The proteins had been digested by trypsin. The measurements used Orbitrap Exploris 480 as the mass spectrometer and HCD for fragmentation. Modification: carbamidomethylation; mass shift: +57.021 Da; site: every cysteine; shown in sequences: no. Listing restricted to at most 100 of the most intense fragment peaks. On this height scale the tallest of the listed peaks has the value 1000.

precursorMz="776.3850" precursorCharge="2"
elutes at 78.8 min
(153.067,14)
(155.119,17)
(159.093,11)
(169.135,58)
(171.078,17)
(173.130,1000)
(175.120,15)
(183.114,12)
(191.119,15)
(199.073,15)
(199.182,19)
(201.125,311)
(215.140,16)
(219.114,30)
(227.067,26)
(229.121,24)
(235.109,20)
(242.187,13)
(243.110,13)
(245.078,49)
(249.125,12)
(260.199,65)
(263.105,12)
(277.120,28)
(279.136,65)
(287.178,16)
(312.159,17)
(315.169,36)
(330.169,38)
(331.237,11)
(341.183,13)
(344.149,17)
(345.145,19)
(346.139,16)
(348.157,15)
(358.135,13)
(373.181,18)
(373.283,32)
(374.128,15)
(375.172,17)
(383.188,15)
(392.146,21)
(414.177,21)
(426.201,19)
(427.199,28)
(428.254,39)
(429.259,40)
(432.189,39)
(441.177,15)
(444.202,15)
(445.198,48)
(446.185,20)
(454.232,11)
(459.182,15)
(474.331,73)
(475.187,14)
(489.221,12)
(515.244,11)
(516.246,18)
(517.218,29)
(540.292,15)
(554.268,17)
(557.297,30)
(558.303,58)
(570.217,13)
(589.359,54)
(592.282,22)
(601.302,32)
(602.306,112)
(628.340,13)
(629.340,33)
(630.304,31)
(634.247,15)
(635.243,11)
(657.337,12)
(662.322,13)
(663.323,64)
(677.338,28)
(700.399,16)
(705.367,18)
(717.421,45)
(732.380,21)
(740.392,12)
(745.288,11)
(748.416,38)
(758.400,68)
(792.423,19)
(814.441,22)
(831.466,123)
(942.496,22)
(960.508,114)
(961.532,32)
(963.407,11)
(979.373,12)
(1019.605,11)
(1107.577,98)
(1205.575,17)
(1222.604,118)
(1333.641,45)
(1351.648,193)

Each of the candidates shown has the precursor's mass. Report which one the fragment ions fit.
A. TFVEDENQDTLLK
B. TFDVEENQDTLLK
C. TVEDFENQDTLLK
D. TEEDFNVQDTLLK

Selected: C, TVEDFENQDTLLK. Ion matches (b and y): 9 for A, 9 for B, 14 for C and 6 for D.

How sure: 99%
Assignments: 173.130: a2, 201.125: b2, 1351.648: y11, 831.466: y7, 1222.604: y10, 960.508: y8, 1107.577: y9, 474.331: y4, 260.199: y2, 589.359: y5, 245.078: int ED, 445.198: b4, 717.421: y6, 1333.641: y11-18, 330.169: b3, 373.283: y3, 277.120: int FE, 227.067: int ED-18, 229.121: int VE, 814.441: y7-17, 942.496: y8-18, 392.146: int EDF, 235.109: int DF-28, 345.145: int QDT, 344.149: int VED, 312.159: b3-18, 1205.575: y10-17, 700.399: y6-17, 215.140: int TL, 242.187: y2-18, 243.110: int NQ, 183.114: b2-18, 263.105: int DF, 249.125: int FE-28, 963.407: b8